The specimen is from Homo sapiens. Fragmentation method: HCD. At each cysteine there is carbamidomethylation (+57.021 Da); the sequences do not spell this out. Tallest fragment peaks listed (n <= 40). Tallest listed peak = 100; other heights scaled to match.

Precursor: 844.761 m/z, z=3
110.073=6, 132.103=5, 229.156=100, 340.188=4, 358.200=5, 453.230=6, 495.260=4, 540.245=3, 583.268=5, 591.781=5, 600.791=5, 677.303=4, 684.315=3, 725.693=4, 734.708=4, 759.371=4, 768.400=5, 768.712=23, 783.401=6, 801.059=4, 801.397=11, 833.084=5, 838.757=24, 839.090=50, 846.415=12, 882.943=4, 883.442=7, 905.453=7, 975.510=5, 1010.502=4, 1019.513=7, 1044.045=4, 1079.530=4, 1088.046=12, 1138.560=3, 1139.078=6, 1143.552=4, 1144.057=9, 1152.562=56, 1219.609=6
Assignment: SPFNHTTTVNTINSIHSSVHEPL 0.99
Mods: none | Monoisotopic mass: 2531.2405 Da | Bond coverage: 12 of 22 | Source protein: Leucine-rich repeat-containing protein 4C (LRRC4C, Q9HCJ2) | Location: 603-625 | Organism: Homo sapiens | Stretches of unproven order: S1-P2, F3-N4, T7-T11, N13-I15, S17-V19
What each peak is: y1 (132.10); y2 (229.16); y3 (358.20); y4 (495.26); y7 (768.40); y8 (905.45); y8++ (453.23); y11 (1219.61); y18++ (975.51); y19++ (1044.05); y21+++ (783.40); b5 (583.27); b6 (684.32); b11++ (600.79); b16++ (882.94); b19++ (1019.51); b20++ (1088.05); b21++ (1152.56); y3-H2O (340.19); b11-H2O++ (591.78); b19-H2O++ (1010.50); b20-NH3++ (1079.53); b21-H2O++ (1143.55); b21-NH3++ (1144.06); precursor-H2O+++ (838.76); precursor-NH3+++ (839.09); H immonium (110.07); b16++ isotope (883.44)